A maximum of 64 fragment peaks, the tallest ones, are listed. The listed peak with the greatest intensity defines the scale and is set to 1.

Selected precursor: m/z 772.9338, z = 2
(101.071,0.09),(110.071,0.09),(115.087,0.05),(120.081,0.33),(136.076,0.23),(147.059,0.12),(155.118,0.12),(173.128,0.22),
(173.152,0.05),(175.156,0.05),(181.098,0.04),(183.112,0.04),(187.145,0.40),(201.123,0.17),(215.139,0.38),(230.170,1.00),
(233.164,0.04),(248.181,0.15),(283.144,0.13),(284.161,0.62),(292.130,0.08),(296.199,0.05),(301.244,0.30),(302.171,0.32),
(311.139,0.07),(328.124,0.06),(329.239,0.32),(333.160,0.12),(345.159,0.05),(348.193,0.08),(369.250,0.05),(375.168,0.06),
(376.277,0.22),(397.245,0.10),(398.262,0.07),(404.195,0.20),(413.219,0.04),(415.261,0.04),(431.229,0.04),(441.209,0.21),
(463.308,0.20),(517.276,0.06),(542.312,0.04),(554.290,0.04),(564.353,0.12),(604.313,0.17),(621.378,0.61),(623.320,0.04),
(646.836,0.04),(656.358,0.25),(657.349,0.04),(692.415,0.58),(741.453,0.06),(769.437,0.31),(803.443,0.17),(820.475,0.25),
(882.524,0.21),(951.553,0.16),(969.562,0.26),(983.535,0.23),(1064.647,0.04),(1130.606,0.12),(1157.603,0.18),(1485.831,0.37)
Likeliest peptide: TLSIFYQAGTSK[TMT6plex] [90%]
Modifications: a TMT 6/10/11-plex tag on K12 | Theoretical neutral mass: 1543.8449 Da | Precursor mass error: +5.3 ppm | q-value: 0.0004 | Source protein: Neurofibromin (Nf1, Q04690) | Precursor neutral mass: 1543.853 Da | Order taken from the database: T1-L2
Peak labels: 376.28 [y1]; 463.31 [y2]; 564.35 [y3]; 621.38 [y4]; 692.42 [y5]; 820.48 [y6]; 983.54 [y7]; 1130.61 [y8]; 215.14 [b2]; 302.17 [b3]; 803.44 [y6-NH3]; 657.35 [y10-NH3^2+]; 284.16 [b3-H2O]; 397.25 [b4-H2O]; 187.15 [a2]; 173.13 [internal LS-CO]; 183.11 [internal LS-H2O]; 201.12 [internal LS]; 283.14 [internal FY-CO]; 292.13 [internal YQ]; 311.14 [internal FY]; 348.19 [internal SIF]; 101.07 [imm Q]; 120.08 [imm F]; 136.08 [imm Y]; 230.17 [tag ion]

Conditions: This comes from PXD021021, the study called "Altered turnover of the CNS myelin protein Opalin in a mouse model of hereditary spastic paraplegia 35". The sample was sourced from Mus musculus. Sample conditions: material: brain myelin; mixed conditions: wild type and FA2H knockout at 6, 13 and 17 months. Protease: trypsin. The instrument was LTQ Orbitrap Velos. The peak lists were processed by MaxQuant, which moves fragments of known charge to their 1+ m/z.